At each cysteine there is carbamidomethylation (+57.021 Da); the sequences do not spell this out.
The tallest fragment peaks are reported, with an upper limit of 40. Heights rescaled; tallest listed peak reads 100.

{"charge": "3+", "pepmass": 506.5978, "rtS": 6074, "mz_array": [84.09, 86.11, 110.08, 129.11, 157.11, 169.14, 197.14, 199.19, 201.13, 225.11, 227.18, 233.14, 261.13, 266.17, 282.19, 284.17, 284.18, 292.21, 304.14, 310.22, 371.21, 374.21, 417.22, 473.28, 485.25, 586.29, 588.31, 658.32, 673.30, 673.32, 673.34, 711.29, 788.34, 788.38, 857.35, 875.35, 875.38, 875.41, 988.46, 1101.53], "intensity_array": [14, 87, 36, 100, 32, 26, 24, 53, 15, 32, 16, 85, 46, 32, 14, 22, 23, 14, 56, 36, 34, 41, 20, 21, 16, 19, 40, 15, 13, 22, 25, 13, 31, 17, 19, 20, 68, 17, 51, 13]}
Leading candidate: GVM(+15.99)LLLSDSTNSHK - 99%
Bonds covered: 10 of 13
From protein: Ribonuclease J (rnj, P56185)
Protein positions: 322-335
Organism: Helicobacter pylori
Neutral mass: 1516.772 Da
Assigned peaks:
875.38 y8
304.14 b3
988.46 y9
371.21 y3
788.34 y7
673.32 y6
284.17 y2
417.22 b4
586.29 y5
485.25 y4
1101.53 y10

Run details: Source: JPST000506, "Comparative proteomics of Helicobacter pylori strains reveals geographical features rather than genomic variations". Sample conditions: organism: Helicobacter pylori. The protease here was trypsin.